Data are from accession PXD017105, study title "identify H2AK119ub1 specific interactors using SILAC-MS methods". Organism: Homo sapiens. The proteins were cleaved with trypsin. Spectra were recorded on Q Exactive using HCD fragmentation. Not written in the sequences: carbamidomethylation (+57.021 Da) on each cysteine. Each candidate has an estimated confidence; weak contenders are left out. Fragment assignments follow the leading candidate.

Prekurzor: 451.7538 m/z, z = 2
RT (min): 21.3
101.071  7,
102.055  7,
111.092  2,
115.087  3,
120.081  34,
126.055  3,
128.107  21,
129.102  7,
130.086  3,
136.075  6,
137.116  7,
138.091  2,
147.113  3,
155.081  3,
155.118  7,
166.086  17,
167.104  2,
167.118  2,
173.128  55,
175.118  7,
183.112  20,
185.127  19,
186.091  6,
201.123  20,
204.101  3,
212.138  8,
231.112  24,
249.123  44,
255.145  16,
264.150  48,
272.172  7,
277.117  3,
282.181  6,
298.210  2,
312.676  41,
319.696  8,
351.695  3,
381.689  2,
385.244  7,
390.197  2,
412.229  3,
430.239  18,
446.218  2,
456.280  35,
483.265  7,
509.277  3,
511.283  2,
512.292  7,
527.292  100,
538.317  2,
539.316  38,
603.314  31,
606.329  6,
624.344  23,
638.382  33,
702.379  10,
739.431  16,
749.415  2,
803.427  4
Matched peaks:
* 185.127 = y1
* 298.210 = y2
* 385.244 = y3
* 456.280 = y4
* 603.314 = y5
* 702.379 = y6
* 351.695 = y6(2+)
* 803.427 = y7
* 201.123 = b2
* 167.118 = y1-H2O
* 539.316 = y5-CH4SO
* 638.382 = y6-CH4SO
* 319.696 = y6-CH4SO(2+)
* 739.431 = y7-CH4SO
* 183.112 = b2-H2O
* 282.181 = b3-H2O
* 173.128 = a2
Best candidate: VTVM(ox)ASLR(+10) (high, 99%)
PTMs: oxidation on M4 and a heavy SILAC label on R8 | Elemental formula: C31[13C]6H69N7[15N]4O12S | Calculated mass: 901.4931 Da | Explained intensity: 37% | Bonds covered: 7 of 7 | Order not shown by the fragments: none